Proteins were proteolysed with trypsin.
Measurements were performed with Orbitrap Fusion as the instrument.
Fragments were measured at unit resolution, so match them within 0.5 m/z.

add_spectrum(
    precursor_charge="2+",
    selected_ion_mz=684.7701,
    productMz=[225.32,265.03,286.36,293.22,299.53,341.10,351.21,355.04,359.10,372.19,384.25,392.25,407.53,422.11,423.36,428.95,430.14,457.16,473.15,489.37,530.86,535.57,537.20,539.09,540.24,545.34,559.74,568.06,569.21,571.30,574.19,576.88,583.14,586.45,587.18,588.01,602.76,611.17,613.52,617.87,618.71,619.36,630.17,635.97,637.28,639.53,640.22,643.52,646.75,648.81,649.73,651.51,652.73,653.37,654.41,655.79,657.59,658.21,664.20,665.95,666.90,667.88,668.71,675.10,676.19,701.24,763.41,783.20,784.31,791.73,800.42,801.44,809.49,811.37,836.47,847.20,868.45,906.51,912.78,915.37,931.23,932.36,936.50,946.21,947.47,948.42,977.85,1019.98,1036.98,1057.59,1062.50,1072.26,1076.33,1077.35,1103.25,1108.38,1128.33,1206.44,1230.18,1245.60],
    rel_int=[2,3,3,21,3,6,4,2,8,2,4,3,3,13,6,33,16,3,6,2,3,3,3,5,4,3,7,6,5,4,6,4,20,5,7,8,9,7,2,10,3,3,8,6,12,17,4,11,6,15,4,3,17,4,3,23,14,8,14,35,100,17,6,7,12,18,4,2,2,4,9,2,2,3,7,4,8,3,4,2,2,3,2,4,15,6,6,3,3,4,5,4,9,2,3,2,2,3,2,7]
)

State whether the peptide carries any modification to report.
Yes. Reportable: oxidation on M4 and oxidation on M8.

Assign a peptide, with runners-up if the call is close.
YEEM[Oxidation]VDYM[Oxidation]EK, very high

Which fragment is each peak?
701.24 [y_5]; 800.42 [y_6]; 947.47 [y_7]; 1076.33 [y_8]; 293.22 [b_2]; 422.11 [b_3]; 946.21 [b_7]; 265.03 [a_2]; 801.44 [y_6 13C]; 948.42 [y_7 13C]; 1077.35 [y_8 13C]

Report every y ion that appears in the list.
y5, y6, y7 and y8.

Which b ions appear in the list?
b2, b3 and b7.

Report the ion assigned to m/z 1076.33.
m/z 1076.33 is labelled y_8, which refers to the last 8 residues (EMVDYMEK), charge 1+.